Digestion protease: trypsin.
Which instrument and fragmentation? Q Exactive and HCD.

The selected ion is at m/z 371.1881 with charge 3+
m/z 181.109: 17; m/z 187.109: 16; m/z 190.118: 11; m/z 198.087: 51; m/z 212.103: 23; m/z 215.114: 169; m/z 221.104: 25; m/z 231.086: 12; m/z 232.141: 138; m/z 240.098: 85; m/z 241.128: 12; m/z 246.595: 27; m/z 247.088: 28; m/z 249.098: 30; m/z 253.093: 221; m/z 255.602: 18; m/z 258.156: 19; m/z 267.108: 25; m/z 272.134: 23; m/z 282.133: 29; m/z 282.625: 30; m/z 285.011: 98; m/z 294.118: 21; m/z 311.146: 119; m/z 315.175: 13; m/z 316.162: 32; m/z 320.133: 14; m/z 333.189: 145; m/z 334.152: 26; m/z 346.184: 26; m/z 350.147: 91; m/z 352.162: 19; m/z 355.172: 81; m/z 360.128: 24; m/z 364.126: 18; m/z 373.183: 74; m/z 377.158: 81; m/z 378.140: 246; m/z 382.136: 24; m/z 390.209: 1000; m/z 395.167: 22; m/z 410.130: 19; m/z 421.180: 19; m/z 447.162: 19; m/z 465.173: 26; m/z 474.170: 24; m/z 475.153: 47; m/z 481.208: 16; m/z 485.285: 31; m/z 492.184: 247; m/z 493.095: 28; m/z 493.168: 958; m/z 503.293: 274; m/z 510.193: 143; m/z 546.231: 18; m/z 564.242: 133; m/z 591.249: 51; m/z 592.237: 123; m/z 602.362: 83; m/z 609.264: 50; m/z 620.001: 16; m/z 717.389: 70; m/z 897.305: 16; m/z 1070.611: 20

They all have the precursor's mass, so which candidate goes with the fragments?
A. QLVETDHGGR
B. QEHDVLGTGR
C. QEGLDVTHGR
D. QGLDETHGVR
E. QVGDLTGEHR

B
b and y ions that find a matching peak: 1 for A, 11 for B, 1 for C, 0 for D and 0 for E.

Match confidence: very strong
Peak identities:
b(3)²⁺ 198.09
y(2)-NH3 215.11
y(2) 232.14
b(2)-H2O 240.10
b(4)-H2O²⁺ 246.60
b(4)-NH3²⁺ 247.09
internal EH-H2O 249.10
internal HD 253.09
b(4)²⁺ 255.60
internal EH 267.11
y(3)-H2O 315.18
y(3)-NH3 316.16
y(3) 333.19
internal HDV 352.16
internal EHD-H2O 364.13
y(4)-NH3 373.18
b(3)-H2O 377.16
b(3)-NH3 378.14
internal EHD 382.14
y(4) 390.21
b(3) 395.17
y(5)-H2O 485.29
b(4)-H2O 492.18
b(4)-NH3 493.17
y(5) 503.29
b(4) 510.19
b(5)-H2O 591.25
b(5)-NH3 592.24
y(6) 602.36
b(5) 609.26
y(7) 717.39